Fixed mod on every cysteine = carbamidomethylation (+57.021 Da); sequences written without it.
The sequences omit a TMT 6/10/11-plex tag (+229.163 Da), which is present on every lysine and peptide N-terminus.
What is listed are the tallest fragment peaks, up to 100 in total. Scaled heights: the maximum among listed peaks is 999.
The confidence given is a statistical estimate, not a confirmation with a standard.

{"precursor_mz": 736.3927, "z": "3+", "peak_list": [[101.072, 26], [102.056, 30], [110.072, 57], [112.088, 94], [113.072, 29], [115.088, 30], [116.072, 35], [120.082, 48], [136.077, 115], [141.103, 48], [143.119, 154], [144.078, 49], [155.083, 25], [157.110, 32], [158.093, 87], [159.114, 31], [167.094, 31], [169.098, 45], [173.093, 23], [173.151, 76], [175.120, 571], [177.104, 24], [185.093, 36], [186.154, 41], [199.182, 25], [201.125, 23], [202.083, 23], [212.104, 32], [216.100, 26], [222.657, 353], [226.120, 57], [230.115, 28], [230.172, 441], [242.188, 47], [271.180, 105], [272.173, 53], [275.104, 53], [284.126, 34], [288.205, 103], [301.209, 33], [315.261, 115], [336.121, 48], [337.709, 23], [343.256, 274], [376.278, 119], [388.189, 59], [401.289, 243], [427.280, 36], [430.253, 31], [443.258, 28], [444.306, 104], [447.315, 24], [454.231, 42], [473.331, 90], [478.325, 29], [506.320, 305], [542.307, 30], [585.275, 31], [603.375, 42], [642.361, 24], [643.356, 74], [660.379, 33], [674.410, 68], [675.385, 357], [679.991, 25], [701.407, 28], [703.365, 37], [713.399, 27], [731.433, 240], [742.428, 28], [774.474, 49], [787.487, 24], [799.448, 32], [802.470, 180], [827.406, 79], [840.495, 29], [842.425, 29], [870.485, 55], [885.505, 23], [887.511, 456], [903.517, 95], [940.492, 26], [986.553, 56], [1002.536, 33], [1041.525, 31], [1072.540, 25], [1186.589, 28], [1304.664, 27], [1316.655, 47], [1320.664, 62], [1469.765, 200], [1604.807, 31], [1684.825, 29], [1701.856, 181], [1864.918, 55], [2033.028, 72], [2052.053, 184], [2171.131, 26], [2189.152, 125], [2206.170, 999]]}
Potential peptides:
1) LYPAGATTNSDAGVTDIRR - 0.99
Molecular formula: C91[13C]4H156N27[15N]O32; Calculated mass: 2206.1545 Da; Mass error: +0.8 ppm; Explained intensity: 54%; Protein match: Dihydroorotase (pyrC, Q0KEE2)
Identified fragments:
  112.088 R-NH3 immonium
  136.077 Y immonium
  141.103 int(PA-CO)
  155.083 int(AT-H2O)
  157.110 y_1-H2O
  158.093 y_1-NH3
  169.098 int(PA)
  173.093 int(AT)
  175.120 y_1
  201.125 int(VT)
  202.083 int(NS)
  212.104 int(GAT-H2O)
  216.100 int(TN)
  222.657 y_3^2+
  226.120 int(PAG)
  230.115 int(GAT)
  230.172 cleaved tag
  315.261 a_1
  343.256 b_1
  427.280 y_3-NH3
  444.306 y_3
  478.325 a_2
  506.320 b_2
  542.307 y_4-NH3
  603.375 b_3
  643.356 y_5-NH3
  660.379 y_5
  674.410 b_4
  703.365 y_13^2+
  731.433 b_5
  742.428 y_6-NH3
  774.474 a_6
  799.448 y_7-NH3
  802.470 b_6
  842.425 y_17-H2O^2+
  870.485 y_8-NH3
  885.505 b_7-H2O
  887.511 y_8
  903.517 b_7
  986.553 b_8-H2O
  1002.536 y_9
  1072.540 y_10-NH3
  1186.589 y_11-NH3
  1304.664 y_12
  1320.664 b_11
  1604.807 y_16
  1684.825 y_17-NH3
  1701.856 y_17
  1864.918 y_18

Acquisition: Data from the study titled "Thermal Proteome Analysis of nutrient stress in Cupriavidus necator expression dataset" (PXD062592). Material from Cupriavidus necator H16 was analysed. The sample: strain: H16; material: cells. The peptides result from digestion with trypsin. Instrument for these spectra: Q Exactive. Multiply charged fragments may be listed at their singly charged m/z, since the data were charge-deconvoluted.